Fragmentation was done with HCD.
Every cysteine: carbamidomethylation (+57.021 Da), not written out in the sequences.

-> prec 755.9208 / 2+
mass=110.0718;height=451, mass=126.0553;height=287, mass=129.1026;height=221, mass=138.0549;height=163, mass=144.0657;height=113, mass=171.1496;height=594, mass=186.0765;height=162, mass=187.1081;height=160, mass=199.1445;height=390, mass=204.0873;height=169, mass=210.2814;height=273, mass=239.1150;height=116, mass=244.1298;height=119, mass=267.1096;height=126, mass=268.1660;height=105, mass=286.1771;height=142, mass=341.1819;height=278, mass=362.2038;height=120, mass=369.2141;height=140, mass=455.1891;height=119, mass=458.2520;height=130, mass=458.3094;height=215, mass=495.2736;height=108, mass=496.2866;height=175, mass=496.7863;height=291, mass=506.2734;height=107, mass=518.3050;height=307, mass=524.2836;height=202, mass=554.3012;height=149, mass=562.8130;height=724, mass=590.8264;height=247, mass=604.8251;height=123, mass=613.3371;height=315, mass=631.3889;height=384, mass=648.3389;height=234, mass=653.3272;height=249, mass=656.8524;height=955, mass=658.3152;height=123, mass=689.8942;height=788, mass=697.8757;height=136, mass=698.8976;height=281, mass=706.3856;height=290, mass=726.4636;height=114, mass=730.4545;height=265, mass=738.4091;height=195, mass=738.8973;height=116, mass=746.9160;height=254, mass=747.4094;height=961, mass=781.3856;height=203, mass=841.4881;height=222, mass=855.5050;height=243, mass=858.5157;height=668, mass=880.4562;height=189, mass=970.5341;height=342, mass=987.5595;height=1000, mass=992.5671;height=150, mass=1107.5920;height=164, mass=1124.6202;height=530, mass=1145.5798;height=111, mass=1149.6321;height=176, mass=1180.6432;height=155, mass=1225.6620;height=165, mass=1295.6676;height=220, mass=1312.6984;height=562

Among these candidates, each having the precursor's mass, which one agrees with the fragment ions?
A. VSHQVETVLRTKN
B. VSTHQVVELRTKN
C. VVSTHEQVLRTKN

C, VVSTHEQVLRTKN.

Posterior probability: 99%
Peak assignments: 362.2038 (y3), 518.3050 (y4), 631.3889 (y5), 730.4545 (y6), 858.5157 (y7), 987.5595 (y8), 1124.6202 (y9), 562.8130 (y9^2), 1225.6620 (y10), 613.3371 (y10^2), 1312.6984 (y11), 656.8524 (y11^2), 706.3856 (y12^2), 199.1445 (b2), 286.1771 (b3), 524.2836 (b5), 653.3272 (b6), 781.3856 (b7), 880.4562 (b8), 1149.6321 (b10), 689.8942 (b12^2), 244.1298 (y2-NH3), 841.4881 (y7-NH3), 970.5341 (y8-NH3), 1107.5920 (y9-NH3), 554.3012 (y9-NH3^2), 604.8251 (y10-NH3^2), 1295.6676 (y11-NH3), 648.3389 (y11-NH3^2), 697.8757 (y12-NH3^2), 268.1660 (b3-H2O), 369.2141 (b4-H2O), 506.2734 (b5-H2O), 171.1496 (a2), 496.2866 (a5), 746.9160 (precursor-H2O^2), 747.4094 (precursor-NH3^2), 187.1081 (internal VS), 239.1150 (internal TH), 267.1096 (internal HE), 455.1891 (internal STHE), 110.0718 (imm(H))